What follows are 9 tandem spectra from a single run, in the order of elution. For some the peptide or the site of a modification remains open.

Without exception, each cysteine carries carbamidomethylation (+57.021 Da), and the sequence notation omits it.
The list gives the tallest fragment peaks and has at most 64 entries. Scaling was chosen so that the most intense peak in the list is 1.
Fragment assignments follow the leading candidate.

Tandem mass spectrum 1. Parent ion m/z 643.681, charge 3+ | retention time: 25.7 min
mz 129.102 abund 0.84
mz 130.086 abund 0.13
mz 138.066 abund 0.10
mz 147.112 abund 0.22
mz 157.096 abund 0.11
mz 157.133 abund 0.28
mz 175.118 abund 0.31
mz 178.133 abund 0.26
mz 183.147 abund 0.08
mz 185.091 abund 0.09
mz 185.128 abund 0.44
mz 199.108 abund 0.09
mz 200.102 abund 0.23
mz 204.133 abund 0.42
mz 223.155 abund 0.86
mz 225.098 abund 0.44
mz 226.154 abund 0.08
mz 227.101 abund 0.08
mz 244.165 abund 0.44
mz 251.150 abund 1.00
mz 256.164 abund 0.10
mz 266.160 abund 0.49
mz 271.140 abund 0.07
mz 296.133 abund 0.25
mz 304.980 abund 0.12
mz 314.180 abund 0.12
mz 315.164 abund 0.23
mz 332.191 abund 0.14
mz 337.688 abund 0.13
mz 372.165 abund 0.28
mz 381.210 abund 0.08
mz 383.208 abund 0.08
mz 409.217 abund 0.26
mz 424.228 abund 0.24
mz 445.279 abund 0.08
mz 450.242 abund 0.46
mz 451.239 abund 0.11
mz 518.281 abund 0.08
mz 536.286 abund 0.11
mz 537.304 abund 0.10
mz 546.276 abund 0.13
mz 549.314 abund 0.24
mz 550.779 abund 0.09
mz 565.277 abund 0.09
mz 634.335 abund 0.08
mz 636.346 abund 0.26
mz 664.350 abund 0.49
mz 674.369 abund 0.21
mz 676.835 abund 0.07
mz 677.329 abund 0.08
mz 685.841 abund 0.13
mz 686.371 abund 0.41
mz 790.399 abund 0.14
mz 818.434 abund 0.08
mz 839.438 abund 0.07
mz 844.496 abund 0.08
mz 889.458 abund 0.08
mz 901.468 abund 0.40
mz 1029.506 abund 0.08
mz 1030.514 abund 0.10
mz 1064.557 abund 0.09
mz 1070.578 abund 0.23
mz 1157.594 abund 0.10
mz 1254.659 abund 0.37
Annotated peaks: 147.112 = y1, 204.133 = y2, 332.191 = y3, 1070.578 = y10, 1254.659 = y12, 839.438 = y16^2, 251.150 = b2, 409.217 = b4, 546.276 = b5, 674.369 = b6, 337.688 = b6^2, 685.841 = b13^2, 129.102 = y1-H2O, 130.086 = y1-NH3, 314.180 = y3-H2O, 315.164 = y3-NH3, 676.835 = b13-H2O^2, 677.329 = b13-NH3^2, 223.155 = a2, 518.281 = a5, 296.133 = int SAH, 424.228 = int SAHK, 450.242 = int HKPS
Peptide call: HLSAHKPSPENTALLQGK at M+1
Match confidence: 0.99
Not ruled out: -
Modifications: none; Elemental formula: C84H138N26O26; Theoretical neutral mass: 1927.0276 Da; Explained intensity: 47%

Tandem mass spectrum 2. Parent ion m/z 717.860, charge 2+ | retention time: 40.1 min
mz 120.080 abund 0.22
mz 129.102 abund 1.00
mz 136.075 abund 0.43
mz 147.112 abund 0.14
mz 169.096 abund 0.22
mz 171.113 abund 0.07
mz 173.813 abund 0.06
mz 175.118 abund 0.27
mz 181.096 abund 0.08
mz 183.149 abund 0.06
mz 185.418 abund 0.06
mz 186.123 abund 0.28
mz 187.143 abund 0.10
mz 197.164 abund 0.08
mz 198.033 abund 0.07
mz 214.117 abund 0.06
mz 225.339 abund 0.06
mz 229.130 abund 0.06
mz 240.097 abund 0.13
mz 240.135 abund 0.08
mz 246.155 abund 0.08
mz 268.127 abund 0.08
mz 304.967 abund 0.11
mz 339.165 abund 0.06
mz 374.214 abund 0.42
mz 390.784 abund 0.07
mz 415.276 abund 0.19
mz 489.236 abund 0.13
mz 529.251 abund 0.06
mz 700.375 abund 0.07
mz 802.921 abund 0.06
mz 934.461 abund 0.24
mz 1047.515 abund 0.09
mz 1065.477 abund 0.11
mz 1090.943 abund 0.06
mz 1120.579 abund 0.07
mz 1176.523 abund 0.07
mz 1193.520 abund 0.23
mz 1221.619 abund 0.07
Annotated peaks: 175.118 = y1, 246.155 = y2, 374.214 = y3, 489.236 = y4, 1065.477 = y9, 229.130 = y2-NH3
Peptide call: KIQMSNLMN(deam)QAR
Match confidence: 0.98
Not ruled out: -
Modifications: deamidation on N9; Elemental formula: C58H103N19O19S2; Theoretical neutral mass: 1433.7119 Da; Explained intensity: 19%; Source protein: V-type proton ATPase subunit E 1 (Atp6v1e1, P50518)

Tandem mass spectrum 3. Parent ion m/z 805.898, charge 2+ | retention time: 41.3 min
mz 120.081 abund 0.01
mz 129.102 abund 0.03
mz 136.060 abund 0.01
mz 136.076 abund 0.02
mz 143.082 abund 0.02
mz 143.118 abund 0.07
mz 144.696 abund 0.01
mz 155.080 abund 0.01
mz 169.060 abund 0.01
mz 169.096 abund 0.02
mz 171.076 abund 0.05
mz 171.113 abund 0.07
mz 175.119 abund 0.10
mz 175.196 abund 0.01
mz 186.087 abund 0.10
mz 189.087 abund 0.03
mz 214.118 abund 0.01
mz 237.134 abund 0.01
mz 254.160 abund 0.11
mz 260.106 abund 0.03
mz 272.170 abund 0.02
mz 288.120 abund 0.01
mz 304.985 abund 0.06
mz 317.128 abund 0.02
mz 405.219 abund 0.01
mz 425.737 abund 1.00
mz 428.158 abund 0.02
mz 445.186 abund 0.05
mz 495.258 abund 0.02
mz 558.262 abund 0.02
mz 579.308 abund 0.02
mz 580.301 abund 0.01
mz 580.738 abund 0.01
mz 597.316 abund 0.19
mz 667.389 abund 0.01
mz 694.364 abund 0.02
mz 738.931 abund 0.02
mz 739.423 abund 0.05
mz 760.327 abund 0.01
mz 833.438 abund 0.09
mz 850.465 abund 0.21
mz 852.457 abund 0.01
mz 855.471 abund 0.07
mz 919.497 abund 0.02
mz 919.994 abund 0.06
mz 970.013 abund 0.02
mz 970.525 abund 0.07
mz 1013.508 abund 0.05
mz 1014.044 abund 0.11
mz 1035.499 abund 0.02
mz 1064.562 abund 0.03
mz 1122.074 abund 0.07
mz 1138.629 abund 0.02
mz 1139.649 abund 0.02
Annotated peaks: 175.119 = y1, 272.170 = y2, 597.316 = y5, 850.465 = y7, 425.737 = y7^2, 186.087 = b2, 317.128 = b3, 445.186 = b4, 558.262 = b5, 760.327 = b7, 254.160 = y2-H2O, 833.438 = y7-NH3, 1035.499 = y9-NH3, 169.060 = b2-NH3, 428.158 = b4-NH3, 260.106 = int QM, 579.308 = int PRPPM
Peptide call: GQMQISDPRPPMPR at M+1
Match confidence: 0.99
Not ruled out: -
Modifications: none; Elemental formula: C67H112N22O20S2; Theoretical neutral mass: 1608.7865 Da; Explained intensity: 63%; Source protein: Cleavage stimulation factor subunit 2 tau variant (Cstf2t, Q8C7E9)

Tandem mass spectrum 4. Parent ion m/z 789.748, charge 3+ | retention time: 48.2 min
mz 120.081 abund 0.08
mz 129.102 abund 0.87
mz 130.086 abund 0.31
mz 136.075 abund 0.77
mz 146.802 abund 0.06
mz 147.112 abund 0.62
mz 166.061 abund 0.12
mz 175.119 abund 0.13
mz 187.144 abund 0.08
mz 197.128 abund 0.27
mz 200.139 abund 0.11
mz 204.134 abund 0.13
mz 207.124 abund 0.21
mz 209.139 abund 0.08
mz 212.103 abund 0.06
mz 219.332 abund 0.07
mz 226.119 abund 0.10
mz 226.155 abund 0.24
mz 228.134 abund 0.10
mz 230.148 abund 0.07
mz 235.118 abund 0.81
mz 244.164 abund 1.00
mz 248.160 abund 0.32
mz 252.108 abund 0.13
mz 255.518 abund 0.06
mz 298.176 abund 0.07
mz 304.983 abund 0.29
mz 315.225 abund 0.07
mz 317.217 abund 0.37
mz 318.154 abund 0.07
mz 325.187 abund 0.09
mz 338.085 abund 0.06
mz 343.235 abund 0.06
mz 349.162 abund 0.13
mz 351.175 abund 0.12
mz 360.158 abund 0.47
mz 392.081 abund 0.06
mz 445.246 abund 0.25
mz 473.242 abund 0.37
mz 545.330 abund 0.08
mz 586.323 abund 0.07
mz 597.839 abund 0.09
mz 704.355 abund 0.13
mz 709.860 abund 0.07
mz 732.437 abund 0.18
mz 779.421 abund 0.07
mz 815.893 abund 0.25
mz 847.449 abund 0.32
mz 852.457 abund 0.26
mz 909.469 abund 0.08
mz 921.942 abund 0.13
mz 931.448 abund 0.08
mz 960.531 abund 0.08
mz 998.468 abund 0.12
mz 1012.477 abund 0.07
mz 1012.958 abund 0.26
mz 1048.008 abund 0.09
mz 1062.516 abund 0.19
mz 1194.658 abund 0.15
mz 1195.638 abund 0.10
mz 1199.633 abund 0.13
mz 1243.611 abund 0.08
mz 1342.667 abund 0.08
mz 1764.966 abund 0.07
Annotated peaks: 147.112 = y1, 248.160 = y2, 732.437 = y7, 847.449 = y8, 960.531 = y9, 1194.658 = y11, 597.839 = y11^2, 852.457 = y16^2, 909.469 = y17^2, 704.355 = b13^2, 129.102 = y1-H2O, 130.086 = y1-NH3, 230.148 = y2-H2O, 343.235 = y3-H2O, 197.128 = b2-H2O, 298.176 = b3-H2O, 187.144 = a2, 325.187 = int PVQ, 349.162 = int PHN
Peptide call: ITTPHNPVQGQPHLN(deam)GISNITK
Match confidence: 0.65
Not ruled out: ITTPHNPVQGQPHLNGISN(deam)ITK (confidence 0.20)
Source protein: Poly(A) polymerase gamma (Papolg, Q6PCL9)

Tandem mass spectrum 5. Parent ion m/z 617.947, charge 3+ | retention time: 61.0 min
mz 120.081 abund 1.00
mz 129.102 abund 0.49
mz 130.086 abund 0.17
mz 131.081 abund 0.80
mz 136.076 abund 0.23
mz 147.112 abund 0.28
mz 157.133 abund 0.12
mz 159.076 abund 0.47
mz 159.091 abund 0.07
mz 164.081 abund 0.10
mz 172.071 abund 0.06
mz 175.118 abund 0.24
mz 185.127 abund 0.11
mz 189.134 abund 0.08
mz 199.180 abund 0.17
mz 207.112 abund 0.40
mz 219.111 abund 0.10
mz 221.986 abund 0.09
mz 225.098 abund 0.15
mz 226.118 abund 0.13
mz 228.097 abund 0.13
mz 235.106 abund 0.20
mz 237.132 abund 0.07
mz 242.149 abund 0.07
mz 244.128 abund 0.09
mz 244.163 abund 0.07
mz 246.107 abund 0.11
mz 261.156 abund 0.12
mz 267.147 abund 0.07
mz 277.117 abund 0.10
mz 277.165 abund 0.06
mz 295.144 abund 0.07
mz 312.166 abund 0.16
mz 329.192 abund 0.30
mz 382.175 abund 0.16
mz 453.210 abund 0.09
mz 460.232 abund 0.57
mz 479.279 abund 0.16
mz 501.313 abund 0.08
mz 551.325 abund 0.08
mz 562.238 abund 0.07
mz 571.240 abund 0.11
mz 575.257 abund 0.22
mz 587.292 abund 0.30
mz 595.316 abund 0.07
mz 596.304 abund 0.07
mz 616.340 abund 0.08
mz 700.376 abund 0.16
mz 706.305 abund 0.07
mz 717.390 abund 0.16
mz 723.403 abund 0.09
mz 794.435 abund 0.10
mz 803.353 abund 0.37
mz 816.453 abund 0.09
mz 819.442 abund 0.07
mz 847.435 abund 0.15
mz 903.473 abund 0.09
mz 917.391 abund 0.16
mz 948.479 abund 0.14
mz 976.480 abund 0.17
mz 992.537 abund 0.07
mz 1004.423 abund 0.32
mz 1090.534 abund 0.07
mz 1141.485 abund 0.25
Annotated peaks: 175.118 = y1, 329.192 = y3, 460.232 = y4, 575.257 = y5, 706.305 = y6, 803.353 = y7, 917.391 = y8, 1004.423 = y9, 1141.485 = y10, 571.240 = y10^2, 159.076 = b2, 246.107 = b3, 312.166 = y3-NH3, 562.238 = y10-H2O^2, 228.097 = b3-H2O, 131.081 = a2, 207.112 = int SF-CO, 219.111 = int FA, 225.098 = int HS, 235.106 = int SF, 237.132 = int VH, 267.147 = int FF-CO, 295.144 = int FF, 382.175 = int SFF, 453.210 = int ASFF, 120.081 = Imm-F
Peptide call: SASFFAVHSNPMDMPGR at M+1
Match confidence: 0.99
Not ruled out: -
Modifications: none; Elemental formula: C80H119N23O24S2; Theoretical neutral mass: 1849.8240 Da; Explained intensity: 58%; Source protein: Folliculin-interacting protein 1 (Fnip1, Q68FD7)

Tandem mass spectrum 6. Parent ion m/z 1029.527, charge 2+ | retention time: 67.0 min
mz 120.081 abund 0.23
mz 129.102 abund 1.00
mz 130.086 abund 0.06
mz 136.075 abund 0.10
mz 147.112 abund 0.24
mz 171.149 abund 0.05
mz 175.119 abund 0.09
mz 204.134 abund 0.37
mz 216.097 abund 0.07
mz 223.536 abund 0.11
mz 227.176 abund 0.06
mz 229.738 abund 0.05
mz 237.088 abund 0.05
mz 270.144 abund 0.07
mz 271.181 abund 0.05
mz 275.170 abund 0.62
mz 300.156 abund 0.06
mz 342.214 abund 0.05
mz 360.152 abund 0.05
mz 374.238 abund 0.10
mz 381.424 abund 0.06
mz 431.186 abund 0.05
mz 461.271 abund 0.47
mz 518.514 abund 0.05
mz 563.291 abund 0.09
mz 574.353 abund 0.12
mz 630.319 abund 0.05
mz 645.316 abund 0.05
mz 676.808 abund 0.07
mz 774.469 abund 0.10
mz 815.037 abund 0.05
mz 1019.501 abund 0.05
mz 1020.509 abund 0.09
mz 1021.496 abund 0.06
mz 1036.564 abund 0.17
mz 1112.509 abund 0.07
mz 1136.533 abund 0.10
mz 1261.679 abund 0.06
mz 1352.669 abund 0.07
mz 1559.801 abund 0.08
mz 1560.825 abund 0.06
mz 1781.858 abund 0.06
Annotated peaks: 147.112 = y1, 204.134 = y2, 275.170 = y3, 374.238 = y4, 461.271 = y5, 574.353 = y6, 774.469 = y8, 1036.564 = y10, 1021.496 = b10, 129.102 = y1-H2O, 130.086 = y1-NH3, 676.808 = b13-H2O^2, 1020.509 = parent-NH3^2, 216.097 = int SQ, 227.176 = int II, 360.152 = int GSSQ, 120.081 = Imm-F
Peptide call: FKGSSQADTVDFSIISVAGK at M+1
Match confidence: 0.99
Not ruled out: -
Modifications: none; Elemental formula: C91H145N23O31; Theoretical neutral mass: 2056.0477 Da; Explained intensity: 70%; Source protein: Mediator of RNA polymerase II transcription subunit 1 (Med1, Q925J9)

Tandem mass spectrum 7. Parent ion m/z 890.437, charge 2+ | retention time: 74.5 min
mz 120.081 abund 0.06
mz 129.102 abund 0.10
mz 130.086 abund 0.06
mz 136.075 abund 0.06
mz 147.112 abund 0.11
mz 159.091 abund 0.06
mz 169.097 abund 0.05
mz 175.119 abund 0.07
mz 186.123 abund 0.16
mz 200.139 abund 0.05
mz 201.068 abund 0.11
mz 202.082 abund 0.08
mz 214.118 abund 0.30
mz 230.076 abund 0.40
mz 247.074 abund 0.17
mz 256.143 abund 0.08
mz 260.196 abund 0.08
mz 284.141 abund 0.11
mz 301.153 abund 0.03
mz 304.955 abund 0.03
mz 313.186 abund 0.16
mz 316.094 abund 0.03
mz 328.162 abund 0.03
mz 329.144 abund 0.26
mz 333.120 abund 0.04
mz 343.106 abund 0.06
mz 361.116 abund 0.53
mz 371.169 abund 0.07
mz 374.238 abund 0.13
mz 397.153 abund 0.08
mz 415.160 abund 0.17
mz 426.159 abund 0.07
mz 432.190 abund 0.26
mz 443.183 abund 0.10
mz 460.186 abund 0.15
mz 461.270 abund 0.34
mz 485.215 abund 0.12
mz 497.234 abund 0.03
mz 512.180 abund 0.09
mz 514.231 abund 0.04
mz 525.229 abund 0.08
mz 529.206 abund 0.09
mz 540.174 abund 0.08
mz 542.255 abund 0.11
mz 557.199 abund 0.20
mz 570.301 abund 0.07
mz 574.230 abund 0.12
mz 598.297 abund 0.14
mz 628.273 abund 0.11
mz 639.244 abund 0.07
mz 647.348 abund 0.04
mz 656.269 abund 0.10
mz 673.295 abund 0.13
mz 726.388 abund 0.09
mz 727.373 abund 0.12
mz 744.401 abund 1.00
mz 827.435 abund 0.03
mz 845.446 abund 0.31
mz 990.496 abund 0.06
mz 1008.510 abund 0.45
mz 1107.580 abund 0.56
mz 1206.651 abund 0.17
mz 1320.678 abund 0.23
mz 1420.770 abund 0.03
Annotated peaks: 147.112 = y1, 260.196 = y2, 374.238 = y3, 461.270 = y4, 647.348 = y5, 744.401 = y6, 845.446 = y7, 1008.510 = y8, 1107.580 = y9, 1206.651 = y10, 1320.678 = y11, 247.074 = b2, 361.116 = b3, 460.186 = b4, 574.230 = b5, 673.295 = b6, 129.102 = y1-H2O, 130.086 = y1-NH3, 726.388 = y6-H2O, 727.373 = y6-NH3, 827.435 = y7-H2O, 990.496 = y8-H2O, 343.106 = b3-H2O, 557.199 = b5-NH3, 656.269 = b6-NH3, 333.120 = a3, 432.190 = a4, 186.123 = int NV-CO, 202.082 = int SN, 214.118 = int NV, 230.076 = int N(deam)N, 313.186 = int VNV, 328.162 = int NVN, 329.144 = int N(deam)NV, 371.169 = int PWS, 485.215 = int PWSN, 598.297 = int PWSNL, 136.075 = Imm-Y, 159.091 = Imm-W
Peptide call: MN(deam)NVNVVYTPWSNLK
Match confidence: 0.98
Not ruled out: -
Modifications: deamidation on N2; Elemental formula: C80H122N20O24S; Theoretical neutral mass: 1778.8662 Da; Explained intensity: 80%; Source protein: Coiled-coil domain-containing protein 25 (Ccdc25, Q78PG9)

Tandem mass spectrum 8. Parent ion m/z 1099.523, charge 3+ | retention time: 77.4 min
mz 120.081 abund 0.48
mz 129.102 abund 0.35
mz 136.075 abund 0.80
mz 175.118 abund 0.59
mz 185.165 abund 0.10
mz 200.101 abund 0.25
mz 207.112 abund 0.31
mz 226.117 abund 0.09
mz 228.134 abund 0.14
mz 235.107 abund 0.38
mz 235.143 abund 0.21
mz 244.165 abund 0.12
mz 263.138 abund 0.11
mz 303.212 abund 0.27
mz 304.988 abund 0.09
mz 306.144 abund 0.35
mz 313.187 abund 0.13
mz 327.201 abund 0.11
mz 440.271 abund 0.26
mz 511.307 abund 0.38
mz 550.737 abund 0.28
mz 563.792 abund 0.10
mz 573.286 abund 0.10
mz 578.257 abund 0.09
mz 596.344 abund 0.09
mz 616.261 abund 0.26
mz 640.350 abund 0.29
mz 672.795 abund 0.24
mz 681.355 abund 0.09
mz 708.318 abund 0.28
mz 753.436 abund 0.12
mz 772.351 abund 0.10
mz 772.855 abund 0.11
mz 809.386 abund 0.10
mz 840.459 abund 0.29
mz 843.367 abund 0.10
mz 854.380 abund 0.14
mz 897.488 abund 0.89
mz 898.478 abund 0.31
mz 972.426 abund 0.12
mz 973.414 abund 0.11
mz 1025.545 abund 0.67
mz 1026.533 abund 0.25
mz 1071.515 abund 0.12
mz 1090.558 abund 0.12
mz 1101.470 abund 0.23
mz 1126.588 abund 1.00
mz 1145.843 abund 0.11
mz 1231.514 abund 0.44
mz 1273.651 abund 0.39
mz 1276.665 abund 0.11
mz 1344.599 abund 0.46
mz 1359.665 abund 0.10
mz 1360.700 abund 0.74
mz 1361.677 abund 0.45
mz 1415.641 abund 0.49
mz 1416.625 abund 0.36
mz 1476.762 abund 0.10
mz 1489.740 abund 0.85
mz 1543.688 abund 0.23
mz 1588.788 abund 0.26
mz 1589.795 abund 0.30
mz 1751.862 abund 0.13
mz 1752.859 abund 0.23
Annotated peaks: 175.118 = y1, 303.212 = y2, 440.271 = y3, 511.307 = y4, 640.350 = y5, 753.436 = y6, 840.459 = y7, 897.488 = y8, 1025.545 = y9, 1126.588 = y10, 563.792 = y10^2, 1273.651 = y11, 1360.700 = y12, 1489.740 = y13, 1588.788 = y14, 1751.862 = y15, 235.107 = b2, 306.144 = b3, 578.257 = b6, 843.367 = b8, 972.426 = b9, 550.737 = b10^2, 1231.514 = b11, 616.261 = b11^2, 1344.599 = b12, 672.795 = b12^2, 1415.641 = b13, 708.318 = b13^2, 1543.688 = b14, 772.351 = b14^2, 207.112 = a2, 200.101 = int AQ, 235.143 = int YV-CO, 263.138 = int YV, 313.187 = int LAQ, 120.081 = Imm-F, 136.075 = Imm-Y, 772.855 = b14^2 iso1, 1589.795 = y14 iso1, 1752.859 = y15 iso1
Peptide call: AYAANSHQEQMLAQYVESFTQGSIEAHKR at M+2
Match confidence: 0.99
Not ruled out: -
Modifications: none; Elemental formula: C142H216N42O47S; Theoretical neutral mass: 3293.5524 Da; Explained intensity: 78%

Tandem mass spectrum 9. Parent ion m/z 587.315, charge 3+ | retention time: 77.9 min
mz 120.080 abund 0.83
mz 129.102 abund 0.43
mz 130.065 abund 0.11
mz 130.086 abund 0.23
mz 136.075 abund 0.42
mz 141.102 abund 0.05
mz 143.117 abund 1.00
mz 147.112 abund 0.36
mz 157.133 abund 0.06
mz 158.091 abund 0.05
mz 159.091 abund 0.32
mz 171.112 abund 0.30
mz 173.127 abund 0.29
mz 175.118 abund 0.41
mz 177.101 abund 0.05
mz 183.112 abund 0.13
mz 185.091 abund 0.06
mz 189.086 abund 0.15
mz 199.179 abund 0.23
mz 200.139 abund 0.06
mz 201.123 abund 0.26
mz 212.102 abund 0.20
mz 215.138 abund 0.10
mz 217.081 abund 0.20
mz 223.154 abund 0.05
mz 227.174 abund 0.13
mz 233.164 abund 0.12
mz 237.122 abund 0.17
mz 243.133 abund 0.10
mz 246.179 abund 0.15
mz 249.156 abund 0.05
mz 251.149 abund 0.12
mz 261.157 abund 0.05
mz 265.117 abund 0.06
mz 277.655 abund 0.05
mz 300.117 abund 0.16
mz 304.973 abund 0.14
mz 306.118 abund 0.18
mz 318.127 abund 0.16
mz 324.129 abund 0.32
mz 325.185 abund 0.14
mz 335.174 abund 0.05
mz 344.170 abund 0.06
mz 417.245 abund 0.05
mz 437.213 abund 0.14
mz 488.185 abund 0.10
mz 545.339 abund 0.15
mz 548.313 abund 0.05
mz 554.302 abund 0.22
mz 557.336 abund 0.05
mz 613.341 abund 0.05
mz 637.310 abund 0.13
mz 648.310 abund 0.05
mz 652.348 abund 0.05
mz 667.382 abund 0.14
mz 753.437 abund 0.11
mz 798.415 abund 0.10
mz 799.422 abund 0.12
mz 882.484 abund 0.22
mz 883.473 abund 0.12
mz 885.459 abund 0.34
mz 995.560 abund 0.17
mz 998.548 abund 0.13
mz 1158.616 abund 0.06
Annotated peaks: 175.118 = y1, 417.245 = y3, 554.302 = y4, 277.655 = y4^2, 667.382 = y5, 885.459 = y7, 998.548 = y8, 613.341 = y10^2, 324.129 = b3, 437.213 = b4, 648.310 = b6, 158.091 = y1-NH3, 306.118 = b3-H2O, 325.185 = int LPN
Peptide call: EGHLPNLLSMIHIER at M+1
Match confidence: 0.99
Not ruled out: -
Modifications: none; Elemental formula: C77H127N23O22S; Theoretical neutral mass: 1757.9247 Da; Explained intensity: 21%; Source protein: Y+L amino acid transporter 2 (Slc7a6, Q8BGK6)

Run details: Source species: Mus musculus. Digest: trypsin. Acquisition: HCD on Q Exactive HF.